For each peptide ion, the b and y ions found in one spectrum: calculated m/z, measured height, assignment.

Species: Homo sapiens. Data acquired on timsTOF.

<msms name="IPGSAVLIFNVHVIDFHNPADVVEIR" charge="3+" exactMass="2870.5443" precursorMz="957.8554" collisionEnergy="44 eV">
<mass>426.2347 525.3031 615.3824 624.8586 638.3872 648.8384 674.3928 706.3519 730.4094 788.4483 812.4281 880.9576 898.4993 898.5397 987.5132 1012.5422 1012.5826 1061.0475 1111.6510 1117.5895 1174.1315 1259.1843 1331.2111</mass>
<I>3208 10000 4438 1283 2192 2996 6099 3958 3101 5078 6470 4600 4758 2246 481 2300 2781 2888 3689 3369 3208 4546 481</I>
<ion>"b5" "b6" "y5" "b12(2+)" "b7" "y11(2+)" "b13(2+)" "y12(2+)" "y6" "b15(2+)" "y14(2+)" "y15(2+)" "y8" "b9" "y17(2+)" "y9" "b10" "y18(2+)" "b11" "y19(2+)" "y20(2+)" "y22(2+)" "y24(2+)"</ion>
</msms>

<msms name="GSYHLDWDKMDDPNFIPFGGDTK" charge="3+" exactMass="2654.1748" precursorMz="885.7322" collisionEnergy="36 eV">
<mass>445.1830 477.2303 558.2671 596.8035 673.2940 674.7850 721.3516 732.2985 780.8248 834.4356 841.3981 911.3805 967.9225 981.5040 991.9513 1192.5997 1204.5181 1233.5358</mass>
<I>2330 6309 5435 8057 2622 8350 7769 10000 5532 3689 5923 8447 7280 5630 2717 4758 8252 6216</I>
<ion>"b4" "y5" "b5" "y11(2+)" "b6" "b11(2+)" "y7" "b12(2+)" "b13(2+)" "y8" "y15(2+)" "b15(2+)" "b16(2+)" "y9" "y17(2+)" "y11" "b21(2+)" "b10"</ion>
</msms>

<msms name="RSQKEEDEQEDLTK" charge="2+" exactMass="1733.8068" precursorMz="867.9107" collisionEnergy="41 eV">
<mass>605.3141 629.3365 862.4153 873.4061 1106.4847 1259.5498 1487.6609</mass>
<I>9502 7998 9668 4333 7334 10000 7500</I>
<ion>"y5" "b5" "y7" "b7" "y9" "b10" "b12"</ion>
</msms>

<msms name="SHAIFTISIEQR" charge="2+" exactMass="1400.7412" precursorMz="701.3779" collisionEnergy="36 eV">
<mass>296.1353 303.1775 409.2194 432.2201 545.3042 556.2878 632.3362 657.3355 745.4203 846.4680 857.4516 970.5356 993.5364 1099.5782 1106.6205 1177.6576</mass>
<I>4358 3787 5430 5498 1571 7930 4644 1357 5859 8145 3142 2856 10000 3071 4358 1786</I>
<ion>"b3" "y2" "b4" "y3" "y4" "b5" "y5" "b6" "y6" "y7" "b8" "b9" "y8" "b10" "y9" "y10"</ion>
</msms>

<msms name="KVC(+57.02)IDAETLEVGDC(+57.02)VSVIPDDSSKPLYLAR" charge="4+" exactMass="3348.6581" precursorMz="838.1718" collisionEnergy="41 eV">
<mass>359.2401 522.3035 580.2868 616.3123 681.3566 687.3494 732.4403 737.8986 787.4329 795.8605 816.3920 830.9489 860.5353 880.4831 917.4397 947.5673 1018.0119 1030.5238 1034.5994 1158.5403 1159.5664 1160.5781 1361.7059 1430.6832</mass>
<I>5347 5195 6436 4497 9380 5967 7983 7520 8447 4883 1860 10000 1473 7520 6357 2712 5273 2325 3877 8218 6899 4651 6978 4497</I>
<ion>"y3" "y4" "b10(2+)" "b5" "y12(2+)" "b6" "y6" "y13(2+)" "y14(2+)" "b14(2+)" "b7" "y15(2+)" "y7" "y16(2+)" "b8" "y8" "y18(2+)" "b9" "y9" "b21(2+)" "b10" "y21(2+)" "y12" "b13"</ion>
</msms>

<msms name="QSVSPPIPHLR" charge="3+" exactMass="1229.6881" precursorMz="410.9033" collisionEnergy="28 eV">
<mass>402.1983 425.2619 499.2511 522.3147 635.3987 732.4515</mass>
<I>7451 7451 2347 4592 5000 10000</I>
<ion>"b4" "y3" "b5" "y4" "y5" "y6"</ion>
</msms>